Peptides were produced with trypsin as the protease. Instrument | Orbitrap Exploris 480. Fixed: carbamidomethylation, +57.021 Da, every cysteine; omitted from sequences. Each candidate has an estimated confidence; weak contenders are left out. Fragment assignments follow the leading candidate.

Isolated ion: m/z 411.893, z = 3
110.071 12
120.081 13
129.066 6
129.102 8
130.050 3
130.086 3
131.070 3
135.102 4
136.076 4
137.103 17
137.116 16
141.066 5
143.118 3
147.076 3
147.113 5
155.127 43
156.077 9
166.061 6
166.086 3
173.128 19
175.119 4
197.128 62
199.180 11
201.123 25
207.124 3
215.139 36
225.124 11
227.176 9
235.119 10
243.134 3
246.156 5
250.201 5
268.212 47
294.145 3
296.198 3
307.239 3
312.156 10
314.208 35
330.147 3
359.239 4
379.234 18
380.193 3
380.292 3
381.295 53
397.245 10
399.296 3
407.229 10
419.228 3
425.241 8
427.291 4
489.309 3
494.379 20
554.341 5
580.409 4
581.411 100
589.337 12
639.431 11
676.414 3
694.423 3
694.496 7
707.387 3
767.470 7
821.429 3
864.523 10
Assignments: 147.113: y1 +K, 707.387: y5, 821.429: y6 +N, 129.102: y1-H2O, 130.086: y1-NH3, 147.076: y2-NH3^2, 110.071: immonium H, 120.081: immonium F, 136.076: immonium Y
Peptide: EGLLNFHLYK, less likely; ELGLNFHLYK, less likely
Measured neutral mass: 1232.657 Da